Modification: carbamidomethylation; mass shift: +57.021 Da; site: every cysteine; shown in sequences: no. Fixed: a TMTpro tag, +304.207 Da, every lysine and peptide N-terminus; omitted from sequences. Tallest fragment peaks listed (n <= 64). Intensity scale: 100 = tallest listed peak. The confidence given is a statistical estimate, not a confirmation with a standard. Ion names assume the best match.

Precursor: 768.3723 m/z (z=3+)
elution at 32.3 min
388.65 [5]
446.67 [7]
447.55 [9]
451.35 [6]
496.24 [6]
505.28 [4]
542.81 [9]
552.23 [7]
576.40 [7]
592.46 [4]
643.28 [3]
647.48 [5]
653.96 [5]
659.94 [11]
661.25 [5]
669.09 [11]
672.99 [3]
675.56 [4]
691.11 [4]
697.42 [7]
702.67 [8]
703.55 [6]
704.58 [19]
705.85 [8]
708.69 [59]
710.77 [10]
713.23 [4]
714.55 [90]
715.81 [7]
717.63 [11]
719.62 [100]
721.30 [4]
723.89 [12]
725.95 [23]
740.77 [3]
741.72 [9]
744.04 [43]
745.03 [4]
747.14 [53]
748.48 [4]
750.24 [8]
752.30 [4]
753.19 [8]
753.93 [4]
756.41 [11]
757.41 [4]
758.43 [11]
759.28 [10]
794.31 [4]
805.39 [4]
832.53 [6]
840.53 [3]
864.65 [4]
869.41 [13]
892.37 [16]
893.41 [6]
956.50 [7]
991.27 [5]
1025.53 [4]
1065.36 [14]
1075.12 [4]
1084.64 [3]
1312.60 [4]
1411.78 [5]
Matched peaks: 892.37 -> y7 | 717.63 -> y13++ | 869.41 -> b6 | 1084.64 -> b9 +SAG | 542.81 -> b9++ | 592.46 -> b10++ +V | 1312.60 -> b11 +E | 1411.78 -> b12 +V | 1065.36 -> b18++ | 447.55 -> y8-H3PO4++ | 669.09 -> y13-H3PO4++ | 805.39 -> y16-H3PO4++ | 708.69 -> y5 or y13-H2O++
Hits:
1. SM[Oxidation]GTGDSAGVEVPSS[Phospho]PLRR (80%)
2. SM[Oxidation]GTGDSAGVEVPS[Phospho]SPLRR (15%)
Protein match: Zinc finger C3HC-type protein 1 (Zc3hc1, Q80YV2)
Species: Mus musculus

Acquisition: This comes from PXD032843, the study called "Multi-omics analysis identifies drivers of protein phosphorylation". The sample under study is from Mus musculus. The sample: strain: Collaborative Cross strains (mixed in multiplex); material: kidney; treatment: fasted 6 hours; extract: Fe-NTA phosphopeptide enrichment; multiplexed samples: male and female mice of 58 Collaborative Cross strains plus pooled reference. The digesting enzyme was trypsin. The fragments were produced by CID. MS2 resolution: low (0.5 m/z tolerance).